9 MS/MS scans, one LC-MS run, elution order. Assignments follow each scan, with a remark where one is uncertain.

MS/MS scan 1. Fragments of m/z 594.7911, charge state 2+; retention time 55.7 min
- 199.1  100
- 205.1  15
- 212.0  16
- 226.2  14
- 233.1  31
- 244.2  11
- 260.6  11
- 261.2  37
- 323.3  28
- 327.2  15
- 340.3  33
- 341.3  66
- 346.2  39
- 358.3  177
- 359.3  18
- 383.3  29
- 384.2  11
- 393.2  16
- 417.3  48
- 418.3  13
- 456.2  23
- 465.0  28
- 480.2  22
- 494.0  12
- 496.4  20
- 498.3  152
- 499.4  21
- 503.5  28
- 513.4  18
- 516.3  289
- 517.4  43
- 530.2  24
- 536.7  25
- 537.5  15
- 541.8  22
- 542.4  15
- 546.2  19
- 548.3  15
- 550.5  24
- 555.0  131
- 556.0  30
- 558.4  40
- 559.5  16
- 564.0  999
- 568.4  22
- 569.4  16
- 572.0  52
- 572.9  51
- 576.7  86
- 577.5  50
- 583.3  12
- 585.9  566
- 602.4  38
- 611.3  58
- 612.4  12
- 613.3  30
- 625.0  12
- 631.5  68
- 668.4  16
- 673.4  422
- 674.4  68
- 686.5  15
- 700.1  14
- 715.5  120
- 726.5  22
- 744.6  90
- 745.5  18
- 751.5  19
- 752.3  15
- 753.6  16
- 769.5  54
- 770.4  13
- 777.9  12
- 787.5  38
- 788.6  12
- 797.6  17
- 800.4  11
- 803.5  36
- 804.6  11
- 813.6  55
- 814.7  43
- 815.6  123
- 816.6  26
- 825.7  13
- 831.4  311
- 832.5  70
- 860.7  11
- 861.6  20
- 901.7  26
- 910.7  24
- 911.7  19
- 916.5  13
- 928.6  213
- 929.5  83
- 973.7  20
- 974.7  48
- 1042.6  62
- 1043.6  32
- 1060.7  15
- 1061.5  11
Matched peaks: nothing assigned
Peptide: no reliable match
Neutral mass: 1187.568 Da

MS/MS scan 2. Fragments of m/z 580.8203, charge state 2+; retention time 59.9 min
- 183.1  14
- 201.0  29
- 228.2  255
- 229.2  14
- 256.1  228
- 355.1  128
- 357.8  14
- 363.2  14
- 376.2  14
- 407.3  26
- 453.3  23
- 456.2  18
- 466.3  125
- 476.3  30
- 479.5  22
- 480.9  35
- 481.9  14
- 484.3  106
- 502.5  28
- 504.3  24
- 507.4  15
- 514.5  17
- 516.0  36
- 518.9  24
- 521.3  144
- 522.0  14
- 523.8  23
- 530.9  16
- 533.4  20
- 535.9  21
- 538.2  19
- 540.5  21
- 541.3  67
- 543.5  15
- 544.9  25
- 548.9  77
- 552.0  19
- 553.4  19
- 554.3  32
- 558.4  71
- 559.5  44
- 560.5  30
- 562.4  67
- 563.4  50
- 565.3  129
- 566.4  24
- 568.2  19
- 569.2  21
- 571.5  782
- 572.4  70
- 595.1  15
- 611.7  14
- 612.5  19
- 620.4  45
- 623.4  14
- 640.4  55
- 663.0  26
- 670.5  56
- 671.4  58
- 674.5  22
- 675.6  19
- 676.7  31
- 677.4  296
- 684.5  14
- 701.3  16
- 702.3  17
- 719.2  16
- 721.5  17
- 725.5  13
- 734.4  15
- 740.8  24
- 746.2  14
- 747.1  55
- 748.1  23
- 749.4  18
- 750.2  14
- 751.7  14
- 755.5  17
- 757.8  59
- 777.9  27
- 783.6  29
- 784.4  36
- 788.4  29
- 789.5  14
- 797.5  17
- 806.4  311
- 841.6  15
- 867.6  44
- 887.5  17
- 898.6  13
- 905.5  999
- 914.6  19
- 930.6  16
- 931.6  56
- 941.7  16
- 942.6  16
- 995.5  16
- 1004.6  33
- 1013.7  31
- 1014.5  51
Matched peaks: 407.3 [y3 +IM(+15.99)K]; 521.3 [y4 +N]; 620.4 [y5 +V]; 677.4 [y6 +G]; 806.4 [y7 +E]; 905.5 [y8 +V]; 1004.6 [y9 +V]; 256.1 [b2 +(+57.02)-VV]; 355.1 [b3 +V]; 484.3 [b4 +E]; 541.3 [b5 +G]; 640.4 [b6 +V]; 867.6 [b8 +NI]; 1014.5 [b9 +M(+15.99)]; 504.3 [y4-NH3]; 788.4 [y7-H2O]; 466.3 [b4-H2O]; 228.2 [a2]; 571.5 [parent-H2O++]; 789.5 [y7-H2O isotope]
Peptide: (+57.02)-VVVEGVNIM(+15.99)K
How sure: 0.85
Other possibilities: something unlisted, 0.15
Intensity explained: 64%; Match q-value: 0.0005; Protein match: Large ribosomal subunit protein uL24 (rplX, A6QJ81); Neutral mass: 1159.626 Da

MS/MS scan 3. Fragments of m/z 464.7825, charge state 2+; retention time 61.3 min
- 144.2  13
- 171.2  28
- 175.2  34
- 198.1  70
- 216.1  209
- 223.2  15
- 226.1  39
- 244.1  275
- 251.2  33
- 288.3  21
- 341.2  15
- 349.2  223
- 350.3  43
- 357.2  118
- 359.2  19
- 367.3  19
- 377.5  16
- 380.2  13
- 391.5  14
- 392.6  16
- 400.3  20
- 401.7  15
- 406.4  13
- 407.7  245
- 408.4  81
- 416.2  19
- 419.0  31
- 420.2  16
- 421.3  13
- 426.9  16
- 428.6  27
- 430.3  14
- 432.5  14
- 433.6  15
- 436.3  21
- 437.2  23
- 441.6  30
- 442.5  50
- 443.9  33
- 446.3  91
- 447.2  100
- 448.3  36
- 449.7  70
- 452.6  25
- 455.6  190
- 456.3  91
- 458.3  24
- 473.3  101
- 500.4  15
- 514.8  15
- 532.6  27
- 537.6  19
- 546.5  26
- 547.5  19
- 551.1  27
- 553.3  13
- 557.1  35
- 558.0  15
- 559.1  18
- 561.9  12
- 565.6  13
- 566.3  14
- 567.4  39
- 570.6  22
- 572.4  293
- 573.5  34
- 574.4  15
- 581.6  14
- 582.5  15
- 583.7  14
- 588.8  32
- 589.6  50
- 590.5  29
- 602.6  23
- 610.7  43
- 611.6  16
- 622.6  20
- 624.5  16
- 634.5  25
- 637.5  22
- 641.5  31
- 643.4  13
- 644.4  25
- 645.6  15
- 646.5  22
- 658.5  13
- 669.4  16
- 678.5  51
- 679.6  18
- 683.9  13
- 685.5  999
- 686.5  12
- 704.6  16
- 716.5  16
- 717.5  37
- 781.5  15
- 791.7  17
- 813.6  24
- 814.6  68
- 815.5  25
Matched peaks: 175.2 [y1 +R]; 288.3 [y2 +L]; 473.3 [y4 +NA]; 572.4 [y5 +V]; 685.5 [y6 +I]; 244.1 [b2 +(+57.02)-SV]; 357.2 [b3 +I]; 641.5 [b6 +VNA]; 226.1 [b2-H2O]; 216.1 [a2]; 455.6 [parent-H2O++]; 573.5 [y5 isotope]; 686.5 [y6 isotope]
Peptide: (+57.02)-SVIVNALR
How sure: 0.65
Other possibilities: something unlisted, 0.35
Neutral mass: 927.550 Da

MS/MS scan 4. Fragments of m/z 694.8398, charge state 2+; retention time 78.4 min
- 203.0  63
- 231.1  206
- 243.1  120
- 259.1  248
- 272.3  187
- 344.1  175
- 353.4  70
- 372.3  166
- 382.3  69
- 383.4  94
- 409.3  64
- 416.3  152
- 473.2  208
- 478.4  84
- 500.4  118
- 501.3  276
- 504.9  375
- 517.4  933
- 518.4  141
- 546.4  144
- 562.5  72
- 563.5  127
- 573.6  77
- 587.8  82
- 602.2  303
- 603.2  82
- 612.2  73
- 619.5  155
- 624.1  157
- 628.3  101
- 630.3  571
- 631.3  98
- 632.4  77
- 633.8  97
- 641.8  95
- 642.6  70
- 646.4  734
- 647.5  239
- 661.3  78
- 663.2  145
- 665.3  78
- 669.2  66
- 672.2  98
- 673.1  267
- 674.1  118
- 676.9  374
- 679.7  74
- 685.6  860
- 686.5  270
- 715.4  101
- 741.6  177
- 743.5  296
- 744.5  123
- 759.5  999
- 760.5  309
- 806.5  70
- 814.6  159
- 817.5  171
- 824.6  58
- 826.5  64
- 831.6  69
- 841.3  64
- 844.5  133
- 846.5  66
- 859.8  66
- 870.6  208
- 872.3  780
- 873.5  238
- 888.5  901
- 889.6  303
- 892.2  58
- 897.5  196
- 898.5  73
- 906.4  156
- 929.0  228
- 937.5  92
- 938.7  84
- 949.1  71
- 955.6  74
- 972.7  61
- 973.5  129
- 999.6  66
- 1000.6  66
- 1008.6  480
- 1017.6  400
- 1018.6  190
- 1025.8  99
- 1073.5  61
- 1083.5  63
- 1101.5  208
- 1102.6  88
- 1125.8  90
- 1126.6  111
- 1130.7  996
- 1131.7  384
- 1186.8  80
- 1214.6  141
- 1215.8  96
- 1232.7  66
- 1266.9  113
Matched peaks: 416.3 [y3 +QLR]; 517.4 [y4 +T]; 646.4 [y5 +E]; 759.5 [y6 +I]; 888.5 [y7 +E]; 1017.6 [y8 +E]; 1130.7 [y9 +L]; 259.1 [b2 +M(+15.99)E(-18.01)]; 372.3 [b3 +L]; 501.3 [b4 +E]; 630.3 [b5 +E]; 743.5 [b6 +I]; 872.3 [b7 +E]; 973.5 [b8 +T]; 1101.5 [b9 +Q]; 1214.6 [b10 +L]; 999.6 [y8-H2O]; 955.6 [b8-H2O]; 1083.5 [b9-H2O]; 231.1 [a2]; 344.1 [a3]; 473.2 [a4]; 715.4 [a6]; 1073.5 [a9]; 500.4 [y4-NH3 or y8-H2O++]; 685.6 [parent-H2O++]; 518.4 [y4 isotope]; 631.3 [b5 isotope]; 647.5 [y5 isotope]; 744.5 [b6 isotope]; 760.5 [y6 isotope]; 873.5 [b7 isotope]; 889.6 [y7 isotope]; 1018.6 [y8 isotope]; 1102.6 [b9 isotope]; 1131.7 [y9 isotope]
Peptide: M(+15.99)E(-18.01)LEEIETQLR
How sure: 0.90
Intensity explained: 60%; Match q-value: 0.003; Protein match: D-alanine--D-alanyl carrier protein ligase (dltA, A6QFE3); Neutral mass: 1387.665 Da

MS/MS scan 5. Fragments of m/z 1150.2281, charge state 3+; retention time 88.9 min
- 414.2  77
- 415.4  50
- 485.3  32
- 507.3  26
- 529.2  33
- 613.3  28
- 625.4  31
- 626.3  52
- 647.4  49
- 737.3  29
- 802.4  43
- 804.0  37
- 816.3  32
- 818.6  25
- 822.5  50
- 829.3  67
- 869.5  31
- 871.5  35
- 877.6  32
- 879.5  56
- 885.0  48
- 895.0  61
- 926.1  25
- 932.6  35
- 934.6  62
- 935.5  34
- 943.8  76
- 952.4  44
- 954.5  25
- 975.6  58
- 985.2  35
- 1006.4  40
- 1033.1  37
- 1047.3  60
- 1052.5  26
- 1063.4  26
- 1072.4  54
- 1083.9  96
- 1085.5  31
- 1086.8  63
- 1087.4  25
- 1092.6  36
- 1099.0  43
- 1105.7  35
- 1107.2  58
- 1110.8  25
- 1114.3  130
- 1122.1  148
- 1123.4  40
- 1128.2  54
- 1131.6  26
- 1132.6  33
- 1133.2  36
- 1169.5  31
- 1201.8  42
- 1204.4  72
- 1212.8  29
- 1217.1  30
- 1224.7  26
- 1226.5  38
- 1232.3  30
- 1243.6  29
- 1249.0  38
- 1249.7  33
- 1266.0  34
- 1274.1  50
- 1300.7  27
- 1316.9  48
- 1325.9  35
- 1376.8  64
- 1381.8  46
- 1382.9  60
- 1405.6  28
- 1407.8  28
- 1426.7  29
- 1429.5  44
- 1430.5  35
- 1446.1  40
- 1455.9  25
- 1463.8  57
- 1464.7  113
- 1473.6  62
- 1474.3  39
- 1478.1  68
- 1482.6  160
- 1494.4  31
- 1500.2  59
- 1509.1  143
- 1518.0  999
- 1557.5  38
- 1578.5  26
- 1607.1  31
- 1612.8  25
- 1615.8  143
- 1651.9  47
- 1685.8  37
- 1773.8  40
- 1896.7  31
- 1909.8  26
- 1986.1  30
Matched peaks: 414.2 [y4]; 485.3 [y5 +A]; 1376.8 [y14]; 1463.8 [y15 +S]; 1986.1 [b18]; 1224.7 [b23++]; 1382.9 [b26++ +TTN]; 1482.6 [b28++ +SL]; 1518.0 [b29++ +A]; 1615.8 [b31++ +PV]; 1651.9 [b32++ +A]; 1509.1 [b29-H2O++]
Peptide: TIVFNTN(+0.98)HQELDGSETVVSGASC(+57.02)TTNSLAPVAK
How sure: 0.25
Other possibilities: TIVFN(+0.98)TNHQELDGSETVVSGASC(+57.02)TTNSLAPVAK, 0.25; TIVFNTNHQ(+0.98)ELDGSETVVSGASC(+57.02)TTNSLAPVAK, 0.15; TIVFNTNHQELDGSETVVSGASC(+57.02)TTNSLAPVAK selected as M+1, 0.15; something unlisted, 0.20
Neutral mass: 3447.662 Da

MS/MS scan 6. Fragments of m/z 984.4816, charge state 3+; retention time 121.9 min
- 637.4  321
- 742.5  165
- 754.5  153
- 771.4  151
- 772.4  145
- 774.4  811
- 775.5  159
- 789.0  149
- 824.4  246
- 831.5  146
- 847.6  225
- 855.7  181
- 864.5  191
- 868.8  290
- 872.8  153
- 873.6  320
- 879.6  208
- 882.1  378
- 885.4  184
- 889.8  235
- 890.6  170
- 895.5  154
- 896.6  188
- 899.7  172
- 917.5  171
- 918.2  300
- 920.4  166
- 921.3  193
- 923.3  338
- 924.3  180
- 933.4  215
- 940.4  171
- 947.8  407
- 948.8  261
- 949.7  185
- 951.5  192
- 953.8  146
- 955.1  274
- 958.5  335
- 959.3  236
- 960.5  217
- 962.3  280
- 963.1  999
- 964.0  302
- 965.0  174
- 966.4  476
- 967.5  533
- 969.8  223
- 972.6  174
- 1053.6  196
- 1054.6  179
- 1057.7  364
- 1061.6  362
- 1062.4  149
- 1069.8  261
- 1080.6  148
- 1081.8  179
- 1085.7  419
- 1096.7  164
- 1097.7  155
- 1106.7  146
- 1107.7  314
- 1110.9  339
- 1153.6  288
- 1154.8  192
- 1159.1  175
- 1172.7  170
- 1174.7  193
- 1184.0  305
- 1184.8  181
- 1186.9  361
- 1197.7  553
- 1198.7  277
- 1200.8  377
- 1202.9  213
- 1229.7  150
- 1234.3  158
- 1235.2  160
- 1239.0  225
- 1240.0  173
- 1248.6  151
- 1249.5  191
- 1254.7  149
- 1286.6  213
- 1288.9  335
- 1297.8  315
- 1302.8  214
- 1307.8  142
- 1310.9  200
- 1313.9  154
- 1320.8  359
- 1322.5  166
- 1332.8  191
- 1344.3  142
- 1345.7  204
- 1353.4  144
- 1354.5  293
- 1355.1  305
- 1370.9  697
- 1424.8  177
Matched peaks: 1057.7 [y9]; 1172.7 [y10 +D]; 1286.6 [y11 +N]; 879.6 [y15++]; 923.3 [y16++ +S]; 1110.9 [y19++ +DFI]; 1184.0 [y20++ +M(+15.99)]; 1106.7 [b9]; 947.8 [b16++]; 1197.7 [b20++]; 1297.8 [b22++ +TV]; 1354.5 [b23++ +L]
Peptide: SIFHVM(+15.99)DFISVDKENDANWETVLPK selected as M+1
How sure: 0.90
Other possibilities: SIFHVM(+15.99)DFISVDKEN(+0.98)DANWETVLPK, 0.10
Intensity explained: 15%; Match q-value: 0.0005; Protein match: Uncharacterized protein (NWMN_1341, A0A0H3KCR3); Neutral mass: 2950.423 Da (M+1 peak)

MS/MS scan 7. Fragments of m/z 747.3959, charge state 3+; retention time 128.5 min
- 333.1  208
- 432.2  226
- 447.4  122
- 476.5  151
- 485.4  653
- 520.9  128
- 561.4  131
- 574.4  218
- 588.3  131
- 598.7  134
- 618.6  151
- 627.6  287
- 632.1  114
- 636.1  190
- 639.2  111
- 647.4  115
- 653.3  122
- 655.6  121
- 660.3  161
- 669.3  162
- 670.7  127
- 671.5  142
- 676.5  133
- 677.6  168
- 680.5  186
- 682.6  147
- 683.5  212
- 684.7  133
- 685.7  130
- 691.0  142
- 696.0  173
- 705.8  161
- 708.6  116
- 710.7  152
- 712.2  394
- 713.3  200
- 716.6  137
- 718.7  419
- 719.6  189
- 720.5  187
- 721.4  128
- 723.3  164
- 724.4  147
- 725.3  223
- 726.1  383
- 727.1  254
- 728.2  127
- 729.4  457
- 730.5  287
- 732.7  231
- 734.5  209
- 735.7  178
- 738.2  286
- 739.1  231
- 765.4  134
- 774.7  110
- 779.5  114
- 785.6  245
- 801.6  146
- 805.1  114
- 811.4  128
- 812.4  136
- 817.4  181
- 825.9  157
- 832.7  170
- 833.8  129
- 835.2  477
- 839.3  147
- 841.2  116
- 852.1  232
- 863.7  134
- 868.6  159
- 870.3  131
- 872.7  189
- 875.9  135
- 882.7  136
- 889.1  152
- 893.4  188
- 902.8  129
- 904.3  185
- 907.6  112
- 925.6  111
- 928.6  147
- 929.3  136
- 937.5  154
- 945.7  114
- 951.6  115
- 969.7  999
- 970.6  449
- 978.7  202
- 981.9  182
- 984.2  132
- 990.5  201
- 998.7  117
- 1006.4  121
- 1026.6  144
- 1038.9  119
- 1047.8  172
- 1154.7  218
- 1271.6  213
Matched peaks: 574.4 [y5]; 801.6 [y7 +NI]; 872.7 [y8 +A]; 969.7 [y9 +P]; 485.4 [y9++]; 636.1 [y12++ +DSV]; 785.6 [y15++ +AN(+0.98)L]; 835.2 [y16++ +V]; 671.5 [b6]; 1271.6 [b12]; 984.2 [b19++]
Peptide: SIEEIVAN(+0.98)LDSVPANIQTAVR
How sure: 0.80
Other possibilities: something unlisted, 0.20
Neutral mass: 2239.166 Da

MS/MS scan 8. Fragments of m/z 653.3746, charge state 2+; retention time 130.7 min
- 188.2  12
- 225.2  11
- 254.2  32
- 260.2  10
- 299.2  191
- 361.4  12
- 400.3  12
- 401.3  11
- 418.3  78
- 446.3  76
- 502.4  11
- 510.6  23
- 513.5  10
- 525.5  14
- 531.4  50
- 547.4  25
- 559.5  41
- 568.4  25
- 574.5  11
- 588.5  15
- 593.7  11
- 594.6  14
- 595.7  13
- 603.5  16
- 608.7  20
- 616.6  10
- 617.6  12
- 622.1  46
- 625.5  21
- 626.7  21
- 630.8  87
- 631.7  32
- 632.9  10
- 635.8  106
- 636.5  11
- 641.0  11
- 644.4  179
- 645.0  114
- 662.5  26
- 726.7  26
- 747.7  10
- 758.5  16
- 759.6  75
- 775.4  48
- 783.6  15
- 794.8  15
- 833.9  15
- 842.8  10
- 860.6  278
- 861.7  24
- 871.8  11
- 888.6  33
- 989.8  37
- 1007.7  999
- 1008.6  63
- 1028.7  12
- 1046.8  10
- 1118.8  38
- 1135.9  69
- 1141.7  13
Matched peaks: 531.4 [y5]; 759.6 [y7 +DI]; 860.6 [y8 +T]; 1007.7 [y9 +F]; 1135.9 [y10 +Q]; 568.4 [y10++]; 299.2 [b2 +(+57.02)-LQ]; 446.3 [b3 +F]; 547.4 [b4 +T]; 662.5 [b5 +D]; 775.4 [b6 +I]; 888.6 [b7 +L]; 989.8 [y9-H2O]; 559.5 [y10-H2O++]; 861.7 [y8 isotope]; 1008.6 [y9 isotope]
Peptide: (+57.02)-LQFTDILGTIK
How sure: 0.80
Other possibilities: something unlisted, 0.20
Neutral mass: 1304.735 Da

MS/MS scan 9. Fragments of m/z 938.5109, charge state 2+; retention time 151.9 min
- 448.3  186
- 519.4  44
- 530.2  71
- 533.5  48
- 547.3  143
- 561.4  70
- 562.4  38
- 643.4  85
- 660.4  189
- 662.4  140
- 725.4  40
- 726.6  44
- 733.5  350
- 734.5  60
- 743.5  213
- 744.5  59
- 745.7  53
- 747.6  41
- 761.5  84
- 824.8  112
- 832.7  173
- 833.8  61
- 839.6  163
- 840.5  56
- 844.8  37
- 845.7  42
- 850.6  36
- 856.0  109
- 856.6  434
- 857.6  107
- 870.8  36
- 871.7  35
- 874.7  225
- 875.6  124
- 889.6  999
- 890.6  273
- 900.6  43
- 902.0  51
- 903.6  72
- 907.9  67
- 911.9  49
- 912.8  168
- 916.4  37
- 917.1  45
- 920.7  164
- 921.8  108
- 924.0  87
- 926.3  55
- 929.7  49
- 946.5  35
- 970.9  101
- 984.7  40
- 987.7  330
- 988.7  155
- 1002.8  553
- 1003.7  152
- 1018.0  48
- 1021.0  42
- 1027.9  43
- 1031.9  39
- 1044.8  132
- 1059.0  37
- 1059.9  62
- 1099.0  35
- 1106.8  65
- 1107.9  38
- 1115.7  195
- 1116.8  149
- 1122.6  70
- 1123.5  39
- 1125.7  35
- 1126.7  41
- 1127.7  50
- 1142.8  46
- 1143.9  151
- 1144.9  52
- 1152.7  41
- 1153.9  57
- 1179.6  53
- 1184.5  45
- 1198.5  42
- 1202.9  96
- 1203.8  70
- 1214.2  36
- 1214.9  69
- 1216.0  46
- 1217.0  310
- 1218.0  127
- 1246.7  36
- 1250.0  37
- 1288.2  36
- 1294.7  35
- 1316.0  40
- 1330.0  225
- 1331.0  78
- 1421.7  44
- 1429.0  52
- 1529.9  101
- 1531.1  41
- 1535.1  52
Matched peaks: 533.5 [y5]; 662.4 [y6 +E]; 733.5 [y7 +A]; 832.7 [y8 +V]; 889.6 [y9 +G]; 1002.8 [y10 +L]; 1115.7 [y11 +I]; 1217.0 [y12 +T]; 1330.0 [y13 +I]; 1429.0 [y14 +V]; 448.3 [b4]; 547.3 [b5 +V]; 660.4 [b6 +I]; 761.5 [b7 +T]; 874.7 [b8 +I]; 987.7 [b9 +L]; 1044.8 [b10 +G]; 1143.9 [b11 +V]; 1214.9 [b12 +A]; 1529.9 [b15 +EDA]; 984.7 [y10-H2O]; 743.5 [b7-H2O]; 856.6 [b8-H2O]; 519.4 [a5]; 734.5 [y7 isotope]; 744.5 [b7-H2O isotope]; 833.8 [y8 isotope]; 857.6 [b8-H2O isotope]; 875.6 [b8 isotope]; 890.6 [y9 isotope]; 988.7 [b9 isotope]; 1003.7 [y10 isotope]; 1116.8 [y11 isotope]; 1144.9 [b11 isotope]; 1216.0 [b12 isotope]; 1218.0 [y12 isotope]; 1331.0 [y13 isotope]; 1531.1 [b15 isotope]
Peptide: (+57.02)-FGADVITILGVAEDASIK
How sure: 0.70
Other possibilities: something unlisted, 0.30
Neutral mass: 1875.007 Da

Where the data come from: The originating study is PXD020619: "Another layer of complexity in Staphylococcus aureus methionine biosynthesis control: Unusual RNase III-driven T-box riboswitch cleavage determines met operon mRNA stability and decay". Sample organism: Staphylococcus aureus subsp. aureus str. Newman. Recorded for this sample: strain: Newman; material: cells; medium: chemically defined medium without methionine; treatment: methionine addition after methionine deprivation; dose: 10 mM methionine; time: 60 min after methionine addition; method: Orbitrap Elite, label-free. Digest: trypsin. Acquired with CID fragmentation. Low-resolution MS/MS; allow 0.5 m/z on fragment masses.